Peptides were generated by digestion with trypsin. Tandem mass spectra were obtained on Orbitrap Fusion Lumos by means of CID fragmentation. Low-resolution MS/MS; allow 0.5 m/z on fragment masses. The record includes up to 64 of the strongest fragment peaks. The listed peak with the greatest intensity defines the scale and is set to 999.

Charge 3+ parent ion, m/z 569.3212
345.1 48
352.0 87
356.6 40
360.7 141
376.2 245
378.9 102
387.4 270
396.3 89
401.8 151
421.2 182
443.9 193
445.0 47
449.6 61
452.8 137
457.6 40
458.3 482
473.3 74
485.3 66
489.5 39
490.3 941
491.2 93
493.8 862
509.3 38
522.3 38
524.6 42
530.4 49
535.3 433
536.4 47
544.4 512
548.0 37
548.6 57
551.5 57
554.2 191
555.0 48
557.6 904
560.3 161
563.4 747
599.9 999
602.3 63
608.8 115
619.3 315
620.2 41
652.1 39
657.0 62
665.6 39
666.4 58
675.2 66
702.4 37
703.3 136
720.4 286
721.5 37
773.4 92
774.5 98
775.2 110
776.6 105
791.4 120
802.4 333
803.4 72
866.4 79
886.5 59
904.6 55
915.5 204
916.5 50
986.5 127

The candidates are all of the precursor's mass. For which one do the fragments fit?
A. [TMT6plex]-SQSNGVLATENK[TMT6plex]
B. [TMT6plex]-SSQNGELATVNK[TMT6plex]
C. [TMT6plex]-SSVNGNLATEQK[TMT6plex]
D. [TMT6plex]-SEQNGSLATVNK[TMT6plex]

A, peptide [TMT6plex]-SQSNGVLATENK[TMT6plex]. Number of matched b and y ions: 15 for A, 5 for B, 3 for C and 2 for D.

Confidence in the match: very strong, 99%
Ion assignments: y4(2+) (360.7), y1 (376.2), y5(2+) (396.3), b6(2+) (401.8), y6-H2O(2+) (443.9), y6(2+) (452.8), b7(2+) (458.3), y2 (490.3), y2+i (491.2), b8(2+) (493.8), b9-H2O(2+) (535.3), b9(2+) (544.4), parent-H2O(3+) (563.4), b10-H2O(2+) (599.9), y3-NH3 (602.3), b10(2+) (608.8), y3 (619.3), y3+i (620.2), y4-H2O (702.4), b5 (703.3), y4 (720.4), y4+i (721.5), y5-H2O (773.4), y5 (791.4), b6 (802.4), b6+i (803.4), y6-H2O (886.5), y6 (904.6), b7 (915.5), b7+i (916.5), b8 (986.5)